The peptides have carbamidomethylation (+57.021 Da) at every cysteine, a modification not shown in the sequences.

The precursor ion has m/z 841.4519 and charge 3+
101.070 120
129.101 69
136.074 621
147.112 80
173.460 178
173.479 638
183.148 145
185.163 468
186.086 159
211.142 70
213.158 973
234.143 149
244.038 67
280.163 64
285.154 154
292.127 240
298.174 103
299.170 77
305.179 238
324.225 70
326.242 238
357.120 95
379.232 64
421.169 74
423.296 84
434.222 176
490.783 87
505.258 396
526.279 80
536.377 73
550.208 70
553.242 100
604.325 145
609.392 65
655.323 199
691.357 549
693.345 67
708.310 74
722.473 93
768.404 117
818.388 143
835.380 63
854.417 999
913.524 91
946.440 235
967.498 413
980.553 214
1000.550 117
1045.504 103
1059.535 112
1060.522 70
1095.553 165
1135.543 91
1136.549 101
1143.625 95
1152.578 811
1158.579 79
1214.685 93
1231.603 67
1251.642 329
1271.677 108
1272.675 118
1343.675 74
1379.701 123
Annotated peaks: y1 147.11, y2 234.14, y3 305.18, y4 434.22, y5 505.26, y6 604.33, y7 691.36, y8 854.42, y9 967.50, y10 1095.55, y11 1152.58, y12 1251.64, y13 1379.70, b2 213.16, b3 326.24, b4 423.30, b5 536.38, b7 722.47, b9 980.55, b10 1143.63, b11 1271.68, y1-H2O 129.10, y11-NH3 1135.54, a2 185.16, internal LP-CO 183.15, internal GQ 186.09, internal LP 211.14, internal PIS-H2O 280.16, internal QVG 285.15, internal YQ 292.13, internal PIS 298.17, internal GQL 299.17, internal ILP 324.23, internal EYQ 421.17, internal PISVE 526.28, internal EEYQ 550.21, internal PISVEE 655.32, immonium Q 101.07, immonium Y 136.07, y11-NH3+i 1136.55, b11+i 1272.68
Best hit: VILPISVEEYQVGQLYSVAEASK
How sure: confident, 99%
PTMs: none
Formula: C115H184N26O37
Theoretical neutral mass: 2521.3316 Da
Explained intensity: 77%
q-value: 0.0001
Protein match: Phosphatidylinositol transfer protein alpha isoform (ROHU_006447, A0A498LMP5)
Location: 8-30
Taxon: Labeo rohita
Measured neutral mass: 2521.334 Da

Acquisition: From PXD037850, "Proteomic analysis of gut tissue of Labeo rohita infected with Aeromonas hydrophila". Species: Labeo rohita. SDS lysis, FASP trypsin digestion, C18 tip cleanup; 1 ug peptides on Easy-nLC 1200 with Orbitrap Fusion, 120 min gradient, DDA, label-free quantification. Sample conditions: material: intestine tissue; treatment: vehicle (PBS injection); time: 48 hours post infection. For digestion, trypsin was used. Fragment spectra were generated by HCD and measured on Orbitrap Fusion.